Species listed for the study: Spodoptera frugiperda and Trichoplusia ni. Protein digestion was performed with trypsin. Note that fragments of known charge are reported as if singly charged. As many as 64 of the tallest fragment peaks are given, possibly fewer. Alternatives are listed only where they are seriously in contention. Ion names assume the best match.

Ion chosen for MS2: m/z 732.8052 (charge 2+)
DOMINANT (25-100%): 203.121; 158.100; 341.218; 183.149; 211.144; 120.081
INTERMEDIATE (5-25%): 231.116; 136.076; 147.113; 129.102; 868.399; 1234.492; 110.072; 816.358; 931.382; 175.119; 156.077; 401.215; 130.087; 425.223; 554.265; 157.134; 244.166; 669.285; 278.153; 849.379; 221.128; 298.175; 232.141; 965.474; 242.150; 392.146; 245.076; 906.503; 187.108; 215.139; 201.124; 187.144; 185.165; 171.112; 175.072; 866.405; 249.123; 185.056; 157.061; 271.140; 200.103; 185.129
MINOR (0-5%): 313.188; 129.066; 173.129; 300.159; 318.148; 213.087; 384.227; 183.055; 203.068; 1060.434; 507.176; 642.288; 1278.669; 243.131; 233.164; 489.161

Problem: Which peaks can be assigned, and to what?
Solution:
ion	m/z
imm. F	120.081
y1-H2O	129.102
y1-NH3	130.087
y1	147.113
a2	203.121
b2	231.116
y2	278.153
b3	318.148
int(EN(+0.98)F)	392.146
y3	425.223
y4	554.265
y5	669.285
y6	816.358
y7	931.382
y8	1060.434
y10	1234.492

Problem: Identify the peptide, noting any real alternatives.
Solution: MVSSEN(+0.98)FDEFMK (prob. 99%)

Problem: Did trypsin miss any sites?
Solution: Count: 0.